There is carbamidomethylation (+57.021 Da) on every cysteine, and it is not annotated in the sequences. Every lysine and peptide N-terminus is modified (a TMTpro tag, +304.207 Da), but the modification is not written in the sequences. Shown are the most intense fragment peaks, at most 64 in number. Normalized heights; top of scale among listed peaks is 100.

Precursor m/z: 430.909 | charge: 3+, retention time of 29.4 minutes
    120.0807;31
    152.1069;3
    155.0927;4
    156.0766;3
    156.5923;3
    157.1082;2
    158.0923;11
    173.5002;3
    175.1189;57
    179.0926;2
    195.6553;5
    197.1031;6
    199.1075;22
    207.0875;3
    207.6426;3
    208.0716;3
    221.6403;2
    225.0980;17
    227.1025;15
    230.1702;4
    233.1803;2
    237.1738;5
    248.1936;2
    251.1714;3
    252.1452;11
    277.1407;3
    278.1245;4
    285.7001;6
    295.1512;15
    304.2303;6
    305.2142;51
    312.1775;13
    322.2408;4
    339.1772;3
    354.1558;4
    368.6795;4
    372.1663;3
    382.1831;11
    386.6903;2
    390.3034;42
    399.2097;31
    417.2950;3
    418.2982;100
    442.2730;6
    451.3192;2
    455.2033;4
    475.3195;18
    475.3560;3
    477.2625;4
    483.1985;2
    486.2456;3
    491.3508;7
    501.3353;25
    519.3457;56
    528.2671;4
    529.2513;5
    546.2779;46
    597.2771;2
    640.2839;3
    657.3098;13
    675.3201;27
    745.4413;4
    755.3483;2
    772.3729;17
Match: LTPEFSHR, probability 0.99
Modifications: only the fixed ones
Calculated monoisotopic mass: 1289.7053 Da
From protein: Glutathione S-transferase LANCL1 (Lancl1, Q9QX69)
Organism: Rattus norvegicus
Order not shown by the fragments: none
Assignments:
    120.0807;31 immonium F
    152.1069;3 unassigned
    155.0927;4 unassigned
    156.0766;3 unassigned
    156.5923;3 y2++
    157.1082;2 y1-H2O
    158.0923;11 y1-NH3
    173.5002;3 unassigned
    175.1189;57 y1
    179.0926;2 unassigned
    195.6553;5 unassigned
    197.1031;6 int(SH-CO)
    199.1075;22 int(TP)
    207.0875;3 int(SH-H2O)
    207.6426;3 unassigned
    208.0716;3 unassigned
    221.6403;2 unassigned
    225.0980;17 int(SH)
    227.1025;15 int(PE)
    230.1702;4 unassigned
    233.1803;2 unassigned
    237.1738;5 unassigned
    248.1936;2 unassigned
    251.1714;3 unassigned
    252.1452;11 unassigned
    277.1407;3 unassigned
    278.1245;4 unassigned
    285.7001;6 unassigned
    295.1512;15 y2-NH3
    304.2303;6 unassigned
    305.2142;51 cleaved tag
    312.1775;13 y2
    322.2408;4 unassigned
    339.1772;3 unassigned
    354.1558;4 int(FSH-H2O)
    368.6795;4 unassigned
    372.1663;3 int(FSH)
    382.1831;11 y3-NH3
    386.6903;2 y6++
    390.3034;42 a1
    399.2097;31 y3
    417.2950;3 unassigned
    418.2982;100 b1
    442.2730;6 unassigned
    451.3192;2 unassigned
    455.2033;4 unassigned
    475.3195;18 unassigned
    475.3560;3 unassigned
    477.2625;4 unassigned
    483.1985;2 unassigned
    486.2456;3 unassigned
    491.3508;7 a2
    501.3353;25 b2-H2O
    519.3457;56 b2
    528.2671;4 y4-H2O
    529.2513;5 y4-NH3
    546.2779;46 y4
    597.2771;2 unassigned
    640.2839;3 unassigned
    657.3098;13 y5-H2O
    675.3201;27 y5
    745.4413;4 b4
    755.3483;2 y6-NH3
    772.3729;17 y6

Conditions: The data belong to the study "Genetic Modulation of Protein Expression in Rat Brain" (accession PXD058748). Sample: Rattus norvegicus. The sample: material: whole brain. Digest: trypsin. Fragmentation was carried out by HCD, with Orbitrap Fusion as the instrument.